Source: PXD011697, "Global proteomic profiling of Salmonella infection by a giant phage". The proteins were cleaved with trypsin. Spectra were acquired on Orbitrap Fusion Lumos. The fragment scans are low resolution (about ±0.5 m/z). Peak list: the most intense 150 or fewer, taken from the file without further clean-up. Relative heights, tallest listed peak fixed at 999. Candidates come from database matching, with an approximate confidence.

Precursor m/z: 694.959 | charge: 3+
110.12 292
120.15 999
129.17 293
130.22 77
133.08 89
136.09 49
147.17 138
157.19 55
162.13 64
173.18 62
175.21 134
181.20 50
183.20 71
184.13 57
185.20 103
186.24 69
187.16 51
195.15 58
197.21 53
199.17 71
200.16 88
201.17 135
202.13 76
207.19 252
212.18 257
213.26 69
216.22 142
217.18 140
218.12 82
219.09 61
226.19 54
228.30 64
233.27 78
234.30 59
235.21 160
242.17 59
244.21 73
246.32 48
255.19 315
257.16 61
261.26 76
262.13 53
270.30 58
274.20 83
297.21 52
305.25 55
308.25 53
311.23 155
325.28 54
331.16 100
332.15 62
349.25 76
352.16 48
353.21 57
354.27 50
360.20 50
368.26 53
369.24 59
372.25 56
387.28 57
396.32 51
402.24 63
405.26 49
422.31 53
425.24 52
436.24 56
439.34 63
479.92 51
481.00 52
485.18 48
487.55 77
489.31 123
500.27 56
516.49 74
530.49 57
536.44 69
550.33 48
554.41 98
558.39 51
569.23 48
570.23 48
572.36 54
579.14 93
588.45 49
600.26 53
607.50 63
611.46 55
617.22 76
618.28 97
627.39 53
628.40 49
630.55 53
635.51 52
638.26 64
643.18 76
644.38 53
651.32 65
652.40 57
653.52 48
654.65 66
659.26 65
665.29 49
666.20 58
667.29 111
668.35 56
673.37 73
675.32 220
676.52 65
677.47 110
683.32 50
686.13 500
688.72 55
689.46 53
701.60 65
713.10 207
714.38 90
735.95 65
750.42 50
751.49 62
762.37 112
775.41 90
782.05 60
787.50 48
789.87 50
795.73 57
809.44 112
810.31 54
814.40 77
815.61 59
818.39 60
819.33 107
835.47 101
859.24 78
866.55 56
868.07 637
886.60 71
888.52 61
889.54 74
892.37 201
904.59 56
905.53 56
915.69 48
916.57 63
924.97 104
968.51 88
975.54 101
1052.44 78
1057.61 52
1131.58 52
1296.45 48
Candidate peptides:
#1 FSNPNVKDEC[Carbamidomethyl]GC[Carbamidomethyl]GESFHV, probability 99%
Modifications: carbamidomethylation on C10 and carbamidomethylation on C12; Formula: C87H127N25O31S2; Cleavages seen: 15 of 17; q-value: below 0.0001; Residues the ladder does not order: D8-E9, H17-V18
Peak labels: [(255.19, "y2+"), (402.24, "y3+"), (489.31, "y4+"), (618.28, "y5+"), (675.32, "y6+"), (835.47, "y7+"), (892.37, "y8+"), (1052.44, "y9+"), (1296.45, "y11+"), (713.10, "y12++"), (762.37, "y13++"), (819.33, "y14++"), (868.07, "y15++"), (579.14, "y15+++"), (924.97, "y16++"), (968.51, "y17++"), (235.21, "b2+"), (349.25, "b3+"), (175.21, "b3++"), (659.26, "b6+"), (787.50, "b7+"), (331.16, "b3-H2O+"), (207.19, "a2+"), (110.12, "imm(H)"), (120.15, "imm(F)"), (676.52, "y6+ isotope")]